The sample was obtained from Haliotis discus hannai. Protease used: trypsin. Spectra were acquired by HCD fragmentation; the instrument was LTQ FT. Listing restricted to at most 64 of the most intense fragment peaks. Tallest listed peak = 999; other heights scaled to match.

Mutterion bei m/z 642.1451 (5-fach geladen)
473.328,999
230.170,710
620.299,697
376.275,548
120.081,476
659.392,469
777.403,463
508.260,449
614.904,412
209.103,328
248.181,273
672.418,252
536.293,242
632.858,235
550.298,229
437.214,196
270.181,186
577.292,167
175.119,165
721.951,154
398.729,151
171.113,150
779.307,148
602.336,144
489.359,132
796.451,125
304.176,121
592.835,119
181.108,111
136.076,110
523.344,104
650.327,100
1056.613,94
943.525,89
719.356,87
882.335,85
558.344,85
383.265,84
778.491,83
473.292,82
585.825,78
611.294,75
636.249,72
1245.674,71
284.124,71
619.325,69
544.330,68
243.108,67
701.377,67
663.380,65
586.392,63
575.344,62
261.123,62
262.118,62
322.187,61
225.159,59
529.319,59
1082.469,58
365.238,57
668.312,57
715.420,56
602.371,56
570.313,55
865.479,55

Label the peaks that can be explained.
120.081: immonium F, 171.113: int. LG, 181.108: a2, 209.103: b2, 230.170: whole tag, 243.108: int. NQ, 262.118: int. FN, 284.124: int. GEP, 304.176: b3-H2O, 322.187: b3, 376.275: y1, 398.729: y5++, 437.214: b4, 473.292: int. K[TMT6plex]D, 473.328: y2, 536.293: y8++, 550.298: b5, 575.344: b8++, 592.835: y9++, 602.336: int. EK[TMT6plex]D, 602.371: y3, 632.858: b9++, 659.392: y4, 663.380: b6, 715.420: int. LEK[TMT6plex]D, 796.451: y5, 943.525: y6

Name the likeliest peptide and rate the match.
HALDLLEK[TMT6plex]DPSAGGFNQLGAFHGEPK[TMT6plex], 99%